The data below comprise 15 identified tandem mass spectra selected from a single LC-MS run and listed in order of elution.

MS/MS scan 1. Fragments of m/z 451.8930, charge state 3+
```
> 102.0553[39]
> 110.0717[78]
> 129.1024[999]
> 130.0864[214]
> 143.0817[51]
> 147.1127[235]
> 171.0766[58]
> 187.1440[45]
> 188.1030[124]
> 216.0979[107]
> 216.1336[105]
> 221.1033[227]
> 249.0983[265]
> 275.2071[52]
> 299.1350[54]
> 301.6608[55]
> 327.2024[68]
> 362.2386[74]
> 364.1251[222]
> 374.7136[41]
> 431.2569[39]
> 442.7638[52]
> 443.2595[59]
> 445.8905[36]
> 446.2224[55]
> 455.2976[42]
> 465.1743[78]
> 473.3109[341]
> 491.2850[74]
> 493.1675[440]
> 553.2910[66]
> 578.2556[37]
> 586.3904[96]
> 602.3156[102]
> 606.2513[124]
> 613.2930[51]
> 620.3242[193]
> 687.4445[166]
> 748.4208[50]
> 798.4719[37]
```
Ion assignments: 147.1127 [y1 +K] | 275.2071 [y2 +K] | 362.2386 [y3 +S] | 491.2850 [y4 +E] | 620.3242 [y5 +E] | 748.4208 [y6 +K] | 374.7136 [y6²⁺] | 431.2569 [y7²⁺ +L] | 553.2910 [y9²⁺ +DE] | 249.0983 [b2 +(pyro)-QH] | 364.1251 [b3 +D] | 493.1675 [b4 +E] | 606.2513 [b5 +L] | 129.1024 [y1-H2O] | 130.0864 [y1-NH3] | 602.3156 [y5-H2O] | 301.6608 [y5-H2O²⁺] | 221.1033 [a2] | 465.1743 [a4] | 578.2556 [a5] | 445.8905 [p-H2O³⁺] | 446.2224 [p-NH3³⁺] | 216.1336 [int(SK)] | 102.0553 [imm E] | 110.0717 [imm H]
Best hit: (pyro)-QHDELKEESKK, almost certain

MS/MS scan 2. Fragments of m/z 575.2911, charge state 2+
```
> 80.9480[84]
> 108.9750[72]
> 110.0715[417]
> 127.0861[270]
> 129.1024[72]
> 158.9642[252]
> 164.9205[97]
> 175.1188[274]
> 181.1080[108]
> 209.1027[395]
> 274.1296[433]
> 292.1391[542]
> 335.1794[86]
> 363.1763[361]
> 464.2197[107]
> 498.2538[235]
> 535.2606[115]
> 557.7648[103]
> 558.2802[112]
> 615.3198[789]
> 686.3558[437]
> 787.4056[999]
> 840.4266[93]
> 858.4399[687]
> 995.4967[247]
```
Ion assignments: 175.1188 [y1 +R] | 615.3198 [y6] | 686.3558 [y7 +A] | 787.4056 [y8 +T] | 858.4399 [y9 +A] | 995.4967 [y10 +H] | 498.2538 [y10²⁺] | 292.1391 [b3 +GPH] | 363.1763 [b4 +A] | 464.2197 [b5 +T] | 535.2606 [b6 +A] | 840.4266 [y9-H2O] | 274.1296 [b3-H2O] | 127.0861 [a2] | 335.1794 [a4] | 181.1080 [int(HA-CO)] | 209.1027 [int(HA)] | 110.0715 [imm H]
Best hit: GPHATAPGTNAR, almost certain

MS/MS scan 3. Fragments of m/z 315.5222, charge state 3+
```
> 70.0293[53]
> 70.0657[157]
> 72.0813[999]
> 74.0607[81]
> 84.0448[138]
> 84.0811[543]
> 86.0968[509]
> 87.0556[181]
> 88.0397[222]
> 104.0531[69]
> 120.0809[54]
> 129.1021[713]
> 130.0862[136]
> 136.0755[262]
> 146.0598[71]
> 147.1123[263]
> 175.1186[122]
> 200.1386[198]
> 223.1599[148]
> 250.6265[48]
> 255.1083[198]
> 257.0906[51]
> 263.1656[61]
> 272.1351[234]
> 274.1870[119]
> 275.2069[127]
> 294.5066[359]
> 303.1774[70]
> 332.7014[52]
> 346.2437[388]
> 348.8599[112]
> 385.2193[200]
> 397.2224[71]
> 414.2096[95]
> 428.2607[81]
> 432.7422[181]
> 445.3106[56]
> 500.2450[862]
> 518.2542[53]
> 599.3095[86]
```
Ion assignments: 147.1123 [y1 +K] | 74.0607 [y1²⁺] | 275.2069 [y2 +K] | 346.2437 [y3 +A] | 445.3106 [y4 +V] | 223.1599 [y4²⁺] | 272.1351 [b2 +DR] | 385.2193 [b3 +L] | 500.2450 [b4 +D] | 250.6265 [b4²⁺] | 599.3095 [b5 +V] | 129.1021 [y1-H2O] | 130.0862 [y1-NH3] | 255.1083 [b2-NH3] | 88.0397 [a1] | 200.1386 [int(AK)] | 72.0813 [imm V] | 84.0811 [imm K-NH3] | 86.0968 [imm L/I]
Best hit: DRLDVAKK, almost certain

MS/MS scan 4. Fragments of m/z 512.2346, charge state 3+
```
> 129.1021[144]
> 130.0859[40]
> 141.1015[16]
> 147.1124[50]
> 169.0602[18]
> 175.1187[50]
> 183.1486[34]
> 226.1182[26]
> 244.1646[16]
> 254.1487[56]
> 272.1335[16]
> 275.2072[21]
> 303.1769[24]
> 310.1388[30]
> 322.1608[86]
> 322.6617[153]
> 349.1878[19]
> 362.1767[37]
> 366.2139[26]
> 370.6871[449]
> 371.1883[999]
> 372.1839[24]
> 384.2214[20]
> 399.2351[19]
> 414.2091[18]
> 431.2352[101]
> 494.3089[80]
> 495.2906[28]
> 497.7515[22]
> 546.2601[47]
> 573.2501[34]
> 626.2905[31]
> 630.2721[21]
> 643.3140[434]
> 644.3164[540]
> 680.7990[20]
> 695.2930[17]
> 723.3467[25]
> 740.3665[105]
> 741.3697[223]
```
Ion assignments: 147.1124 [y1 +K] | 310.1388 [y5²⁺] | 272.1335 [b2 +RD] | 573.2501 [b9²⁺] | 630.2721 [b10²⁺ +N] | 129.1021 [y1-H2O] | 130.0859 [y1-NH3] | 372.1839 [y3-H2O]
Best hit: RDDREPFNDNEK, highly likely

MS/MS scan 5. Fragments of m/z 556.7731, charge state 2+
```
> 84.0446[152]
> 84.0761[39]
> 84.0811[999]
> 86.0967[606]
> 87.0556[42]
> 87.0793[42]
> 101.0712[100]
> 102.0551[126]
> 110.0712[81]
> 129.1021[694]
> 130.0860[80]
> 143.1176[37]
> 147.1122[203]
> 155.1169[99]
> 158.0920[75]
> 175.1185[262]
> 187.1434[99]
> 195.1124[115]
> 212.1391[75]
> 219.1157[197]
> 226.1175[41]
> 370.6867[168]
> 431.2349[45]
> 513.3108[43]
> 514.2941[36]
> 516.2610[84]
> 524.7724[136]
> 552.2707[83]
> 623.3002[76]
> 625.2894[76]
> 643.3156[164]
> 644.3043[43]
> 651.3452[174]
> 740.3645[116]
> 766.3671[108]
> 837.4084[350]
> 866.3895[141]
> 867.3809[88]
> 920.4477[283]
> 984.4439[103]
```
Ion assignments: 175.1185 [y1 +R] | 552.2707 [y4 +TFE] | 651.3452 [y5 +V] | 766.3671 [y6 +D] | 837.4084 [y7 +A] | 984.4439 [y8 +M(ox)] | 158.0920 [y1-NH3] | 920.4477 [y8-CH4SO] | 212.1391 [b2-CH4SO] | 644.3043 [b6-H2O] | 524.7724 [p-CH4SO²⁺] | 84.0446 [imm E-H2O] | 84.0811 [imm K-NH3] | 102.0551 [imm E]
Best hit: KM(ox)ADVTFER, almost certain

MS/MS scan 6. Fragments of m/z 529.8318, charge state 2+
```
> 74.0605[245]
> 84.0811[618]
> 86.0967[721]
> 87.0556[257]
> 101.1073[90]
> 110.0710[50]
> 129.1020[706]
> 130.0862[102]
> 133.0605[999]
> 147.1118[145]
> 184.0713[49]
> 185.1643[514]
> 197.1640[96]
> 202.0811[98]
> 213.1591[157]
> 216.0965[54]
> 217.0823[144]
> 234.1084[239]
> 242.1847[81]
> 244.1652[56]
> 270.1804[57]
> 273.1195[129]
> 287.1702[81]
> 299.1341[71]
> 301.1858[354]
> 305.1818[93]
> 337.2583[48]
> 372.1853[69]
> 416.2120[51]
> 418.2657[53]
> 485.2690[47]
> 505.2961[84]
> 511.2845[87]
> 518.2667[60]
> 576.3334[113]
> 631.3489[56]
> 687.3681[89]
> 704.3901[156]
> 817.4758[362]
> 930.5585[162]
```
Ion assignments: 147.1118 [y1 +K] | 305.1818 [y3 +GT] | 418.2657 [y4 +I] | 505.2961 [y5 +S] | 576.3334 [y6 +A] | 704.3901 [y7 +Q] | 817.4758 [y8 +I] | 930.5585 [y9 +L] | 242.1847 [b2 +KL] | 129.1020 [y1-H2O] | 130.0862 [y1-NH3] | 287.1702 [y3-H2O] | 687.3681 [y7-NH3] | 337.2583 [b3-H2O] | 101.1073 [a1] | 74.0605 [imm T] | 84.0811 [imm K-NH3] | 86.0967 [imm L/I]
Best hit: KLIQASIGTK, almost certain

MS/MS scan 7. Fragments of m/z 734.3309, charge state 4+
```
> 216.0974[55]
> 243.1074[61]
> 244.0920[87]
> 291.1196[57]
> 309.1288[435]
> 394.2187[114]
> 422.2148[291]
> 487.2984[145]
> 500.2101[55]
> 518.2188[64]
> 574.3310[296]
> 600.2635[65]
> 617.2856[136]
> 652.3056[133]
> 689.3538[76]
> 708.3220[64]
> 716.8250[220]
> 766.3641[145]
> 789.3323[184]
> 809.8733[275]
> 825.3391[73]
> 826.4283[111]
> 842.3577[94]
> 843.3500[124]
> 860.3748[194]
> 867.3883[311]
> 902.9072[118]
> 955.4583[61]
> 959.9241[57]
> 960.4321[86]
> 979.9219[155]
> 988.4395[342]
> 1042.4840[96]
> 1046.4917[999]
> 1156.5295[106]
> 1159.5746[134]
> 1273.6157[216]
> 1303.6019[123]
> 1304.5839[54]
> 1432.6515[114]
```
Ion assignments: 487.2984 [y4] | 574.3310 [y5 +S] | 689.3538 [y6 +D] | 826.4283 [y7 +H] | 955.4583 [y8 +E] | 1042.4840 [y9 +S] | 1156.5295 [y10 +N] | 1303.6019 [y11 +F] | 652.3056 [y11²⁺] | 1432.6515 [y12 +E] | 716.8250 [y12²⁺] | 766.3641 [y13²⁺ +V] | 809.8733 [y14²⁺ +S] | 867.3883 [y15²⁺ +D] | 902.9072 [y16²⁺ +A] | 959.9241 [y17²⁺ +N] | 988.4395 [y18²⁺ +G] | 518.2188 [b5] | 617.2856 [b6 +V] | 789.3323 [b8 +GD] | 860.3748 [b9 +A] | 708.3220 [y12-NH3²⁺] | 979.9219 [y18-NH3²⁺] | 500.2101 [b5-H2O] | 600.2635 [b6-NH3] | 842.3577 [b9-H2O] | 843.3500 [b9-NH3] | 216.0974 [int(SQ)] | 243.1074 [int(GNA)] | 244.0920 [int(GDA)] | 960.4321 [y17²⁺ iso1]
Best hit: TSQSNVGDAVGNADSVEFNSEHDSPSKR, almost certain

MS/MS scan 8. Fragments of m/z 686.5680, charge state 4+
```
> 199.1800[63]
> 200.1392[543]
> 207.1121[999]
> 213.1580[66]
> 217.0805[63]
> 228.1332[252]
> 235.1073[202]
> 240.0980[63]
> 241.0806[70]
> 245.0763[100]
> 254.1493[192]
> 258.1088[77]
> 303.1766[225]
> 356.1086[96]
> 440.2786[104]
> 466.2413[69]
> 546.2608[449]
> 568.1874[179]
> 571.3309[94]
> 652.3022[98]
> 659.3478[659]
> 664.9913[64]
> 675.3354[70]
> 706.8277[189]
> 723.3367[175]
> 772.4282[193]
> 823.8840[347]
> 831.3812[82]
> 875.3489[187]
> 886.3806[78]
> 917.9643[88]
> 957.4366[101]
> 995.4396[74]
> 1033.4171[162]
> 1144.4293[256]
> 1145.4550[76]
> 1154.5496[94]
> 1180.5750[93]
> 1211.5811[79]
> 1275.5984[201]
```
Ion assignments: 303.1766 [y2 +QR] | 546.2608 [y4 +NE] | 659.3478 [y5 +L] | 772.4282 [y6 +L] | 1275.5984 [y11] | 706.8277 [y12²⁺ +H] | 823.8840 [y14²⁺ +PH] | 235.1073 [b2 +AY] | 207.1121 [a2] | 200.1392 [int(LN-CO)] | 217.0805 [int(ED-CO)] | 228.1332 [int(LN)] | 240.0980 [int(QE-H2O)] | 245.0763 [int(ED)] | 258.1088 [int(QE)]
Best hit: AYQEDETFLPHHGPSM(ox)DLLNEQR, highly likely

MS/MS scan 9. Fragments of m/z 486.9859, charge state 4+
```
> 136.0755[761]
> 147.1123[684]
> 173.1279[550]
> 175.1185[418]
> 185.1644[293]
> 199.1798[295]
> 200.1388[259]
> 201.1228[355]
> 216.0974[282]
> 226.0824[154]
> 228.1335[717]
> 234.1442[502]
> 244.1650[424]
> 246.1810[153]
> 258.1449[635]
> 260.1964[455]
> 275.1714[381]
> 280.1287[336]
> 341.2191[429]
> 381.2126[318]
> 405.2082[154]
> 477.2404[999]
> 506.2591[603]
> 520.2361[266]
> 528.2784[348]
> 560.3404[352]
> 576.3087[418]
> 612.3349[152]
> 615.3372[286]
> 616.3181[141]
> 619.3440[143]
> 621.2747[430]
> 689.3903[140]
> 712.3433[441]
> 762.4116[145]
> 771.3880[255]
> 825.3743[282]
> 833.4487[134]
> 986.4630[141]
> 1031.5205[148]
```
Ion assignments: 147.1123 [y1 +K] | 244.1650 [y2 +P] | 762.4116 [y6] | 833.4487 [y7 +A] | 506.2591 [b4] | 619.3440 [b5 +I] | 1031.5205 [y9-NH3]
Best hit: KTEFIEC(mmts)TNAFNEKPK, highly likely

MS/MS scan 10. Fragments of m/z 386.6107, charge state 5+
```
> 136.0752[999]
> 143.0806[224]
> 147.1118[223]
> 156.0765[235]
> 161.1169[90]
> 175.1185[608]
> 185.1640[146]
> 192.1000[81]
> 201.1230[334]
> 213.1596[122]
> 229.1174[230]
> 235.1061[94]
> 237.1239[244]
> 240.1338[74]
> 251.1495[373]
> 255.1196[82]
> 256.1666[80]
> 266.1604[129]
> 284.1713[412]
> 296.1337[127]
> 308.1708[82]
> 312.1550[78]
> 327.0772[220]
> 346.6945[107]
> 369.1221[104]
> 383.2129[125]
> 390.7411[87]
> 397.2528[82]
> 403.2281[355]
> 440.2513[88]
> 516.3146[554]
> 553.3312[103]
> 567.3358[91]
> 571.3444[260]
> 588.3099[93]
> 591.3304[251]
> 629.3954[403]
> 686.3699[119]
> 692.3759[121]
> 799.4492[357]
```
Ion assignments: 147.1118 [y1 +K] | 284.1713 [y2 +H] | 397.2528 [y3 +L] | 591.3304 [y5 +GH] | 692.3759 [y6 +T] | 346.6945 [y6²⁺] | 571.3444 [b5] | 799.4492 [b7 +ID] | 266.1604 [y2-H2O] | 553.3312 [b5-H2O] | 296.1337 [int(TGH)] | 308.1708 [int(GHL)] | 136.0752 [imm Y]
Best hit: LKLDTIDFQYTGHLHK, highly likely

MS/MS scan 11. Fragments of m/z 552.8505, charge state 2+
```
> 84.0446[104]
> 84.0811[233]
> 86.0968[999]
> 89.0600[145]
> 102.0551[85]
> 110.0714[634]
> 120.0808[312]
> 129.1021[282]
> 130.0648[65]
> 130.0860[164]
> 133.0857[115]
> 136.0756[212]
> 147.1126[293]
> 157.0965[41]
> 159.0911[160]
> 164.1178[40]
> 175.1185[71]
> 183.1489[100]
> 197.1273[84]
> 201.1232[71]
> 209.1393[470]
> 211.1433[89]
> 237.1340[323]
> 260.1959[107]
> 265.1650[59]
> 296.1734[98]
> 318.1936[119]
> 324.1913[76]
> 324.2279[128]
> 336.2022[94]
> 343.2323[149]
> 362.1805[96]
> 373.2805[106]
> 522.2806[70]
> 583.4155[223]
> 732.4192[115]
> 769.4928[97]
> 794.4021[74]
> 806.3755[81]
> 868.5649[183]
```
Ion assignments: 147.1126 [y1 +K] | 260.1959 [y2 +L] | 373.2805 [y3 +L] | 583.4155 [y5 +PI] | 769.4928 [y6 +W] | 868.5649 [y7 +V] | 237.1340 [b2 +HV] | 336.2022 [b3 +V] | 522.2806 [b4 +W] | 732.4192 [b6 +PI] | 129.1021 [y1-H2O] | 130.0860 [y1-NH3] | 318.1936 [b3-H2O] | 209.1393 [a2] | 183.1489 [int(PI-CO)] | 211.1433 [int(PI)] | 324.2279 [int(PIL)] | 84.0811 [imm K-NH3] | 86.0968 [imm L/I] | 110.0714 [imm H] | 159.0911 [imm W]
Best hit: HVVWPILLK, almost certain

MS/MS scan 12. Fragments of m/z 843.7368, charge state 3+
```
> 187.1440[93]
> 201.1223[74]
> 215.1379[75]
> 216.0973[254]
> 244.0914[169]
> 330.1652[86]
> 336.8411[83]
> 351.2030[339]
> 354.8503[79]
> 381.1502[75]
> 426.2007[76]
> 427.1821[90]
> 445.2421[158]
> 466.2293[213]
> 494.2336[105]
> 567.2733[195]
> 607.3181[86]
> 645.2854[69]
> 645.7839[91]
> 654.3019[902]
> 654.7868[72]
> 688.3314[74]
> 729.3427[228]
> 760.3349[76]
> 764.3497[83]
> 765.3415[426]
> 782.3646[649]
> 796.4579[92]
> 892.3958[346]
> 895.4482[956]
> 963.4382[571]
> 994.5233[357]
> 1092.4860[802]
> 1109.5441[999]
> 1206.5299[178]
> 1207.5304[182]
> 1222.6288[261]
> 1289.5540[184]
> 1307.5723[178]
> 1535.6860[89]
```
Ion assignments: 351.2030 [y3 +GFK] | 466.2293 [y4 +D] | 567.2733 [y5 +T] | 654.3019 [y6 +S] | 782.3646 [y7 +Q] | 895.4482 [y8 +L] | 994.5233 [y9 +V] | 1109.5441 [y10 +D] | 1222.6288 [y11 +L] | 729.3427 [b6] | 892.3958 [b7 +Y] | 963.4382 [b8 +A] | 1092.4860 [b9 +E] | 1206.5299 [b10 +N] | 1307.5723 [b11 +T] | 1535.6860 [b13 +LD] | 764.3497 [y7-H2O] | 765.3415 [y7-NH3] | 1289.5540 [b11-H2O] | 645.2854 [b11-H2O²⁺] | 645.7839 [b11-NH3²⁺] | 187.1440 [int(TL-CO)] | 215.1379 [int(TL)] | 216.0973 [int(NT)] | 244.0914 [int(NE)] | 330.1652 [int(TLD)] | 1207.5304 [b10 iso1]
Best hit: KINEEDYAENTLDVLQSTDGFK, almost certain

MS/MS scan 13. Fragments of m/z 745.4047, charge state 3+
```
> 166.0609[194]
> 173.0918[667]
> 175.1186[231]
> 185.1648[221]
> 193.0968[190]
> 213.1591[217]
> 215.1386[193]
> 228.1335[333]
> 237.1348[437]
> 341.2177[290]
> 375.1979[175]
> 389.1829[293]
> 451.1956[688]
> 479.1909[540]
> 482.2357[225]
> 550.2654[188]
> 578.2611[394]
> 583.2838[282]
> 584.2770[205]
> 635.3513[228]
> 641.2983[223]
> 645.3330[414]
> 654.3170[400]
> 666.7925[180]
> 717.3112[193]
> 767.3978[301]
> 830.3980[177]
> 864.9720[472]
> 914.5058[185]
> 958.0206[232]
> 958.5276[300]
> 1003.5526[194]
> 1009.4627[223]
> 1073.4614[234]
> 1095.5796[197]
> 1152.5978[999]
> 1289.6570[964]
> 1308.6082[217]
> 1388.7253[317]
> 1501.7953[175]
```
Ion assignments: 175.1186 [y1 +R] | 482.2357 [y4 +GYS] | 583.2838 [y5 +T] | 654.3170 [y6 +A] | 767.3978 [y7 +L] | 1095.5796 [y10 +TQV] | 1152.5978 [y11 +G] | 1289.6570 [y12 +H] | 645.3330 [y12²⁺] | 1388.7253 [y13 +V] | 864.9720 [y17²⁺] | 914.5058 [y18²⁺ +V] | 958.0206 [y19²⁺ +S] | 173.0918 [b2 +TA] | 375.1979 [y7-H2O²⁺] | 389.1829 [b4-H2O] | 185.1648 [int(VL-CO)] | 213.1591 [int(VL)] | 228.1335 [int(QV)] | 237.1348 [int(VH)] | 341.2177 [int(QVL)] | 958.5276 [y19²⁺ iso1]
Best hit: TAFSVGAVLVHGTQVLATGYSR, almost certain

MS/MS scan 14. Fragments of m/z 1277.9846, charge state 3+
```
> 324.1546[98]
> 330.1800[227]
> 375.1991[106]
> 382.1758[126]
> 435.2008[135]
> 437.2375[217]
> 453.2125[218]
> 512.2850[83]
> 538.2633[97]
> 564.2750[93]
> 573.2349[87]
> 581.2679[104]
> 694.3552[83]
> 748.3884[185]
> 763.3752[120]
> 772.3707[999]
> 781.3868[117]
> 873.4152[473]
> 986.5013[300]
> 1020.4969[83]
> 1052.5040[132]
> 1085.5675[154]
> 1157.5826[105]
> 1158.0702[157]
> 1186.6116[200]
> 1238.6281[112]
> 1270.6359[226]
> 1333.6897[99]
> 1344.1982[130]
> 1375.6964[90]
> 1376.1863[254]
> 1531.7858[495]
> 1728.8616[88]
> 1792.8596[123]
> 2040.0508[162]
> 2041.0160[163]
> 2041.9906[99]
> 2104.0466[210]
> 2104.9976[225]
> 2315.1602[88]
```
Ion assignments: 375.1991 [y3 +AER] | 538.2633 [y4 +Y] | 772.3707 [y6 +PH] | 873.4152 [y7 +T] | 986.5013 [y8 +L] | 1085.5675 [y9 +V] | 1186.6116 [y10 +T] | 1333.6897 [y11 +F] | 1531.7858 [y13 +PT] | 1792.8596 [y15 +NM(ox)] | 2104.0466 [y18 +PVD] | 1052.5040 [y18²⁺] | 1157.5826 [y20²⁺ +PL] | 1270.6359 [y22²⁺ +PE] | 1375.6964 [y24²⁺ +PI] | 694.3552 [b6] | 781.3868 [b7 +S] | 2040.0508 [b19] | 1728.8616 [y15-CH4SO] | 1238.6281 [y22-CH4SO²⁺] | 330.1800 [b3-H2O] | 763.3752 [b7-H2O] | 324.1546 [int(PEP)] | 382.1758 [int(SFF)] | 437.2375 [int(PIPE)] | 453.2125 [int(SFFA)] | 573.2349 [int(PVDNM(ox))] | 1376.1863 [y24²⁺ iso1]
Best hit: ISFFAQSLSTPIPEPLPVDNM(ox)PTFTVLTPHYAER, highly likely

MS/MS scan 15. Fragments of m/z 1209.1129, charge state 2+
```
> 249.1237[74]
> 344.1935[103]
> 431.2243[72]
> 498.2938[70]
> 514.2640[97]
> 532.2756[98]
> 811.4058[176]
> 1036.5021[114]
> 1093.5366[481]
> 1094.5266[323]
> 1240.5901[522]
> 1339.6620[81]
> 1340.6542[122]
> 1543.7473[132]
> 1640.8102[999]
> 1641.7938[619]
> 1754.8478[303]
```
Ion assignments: 811.4058 [y7] | 1036.5021 [y9 +PQ] | 1093.5366 [y10 +G] | 1240.5901 [y11 +F] | 1339.6620 [y12 +V] | 1543.7473 [y14 +GF] | 1640.8102 [y15 +P] | 1754.8478 [y16 +N] | 249.1237 [b2 +FT] | 344.1935 [b3-H2O] | 431.2243 [b4-H2O] | 532.2756 [b5-H2O] | 1340.6542 [y12 iso1]
Best hit: FTLSTINPGFVFGPQMFADSLK, highly likely

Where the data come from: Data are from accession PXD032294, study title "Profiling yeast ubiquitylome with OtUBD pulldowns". The sample is from Saccharomyces cerevisiae. Experimental condition: material: whole cell lysate, affinity pulldown eluate; medium: YPD; time: mid-exponential phase. The sample was digested using trypsin. Which instrument? Q Exactive.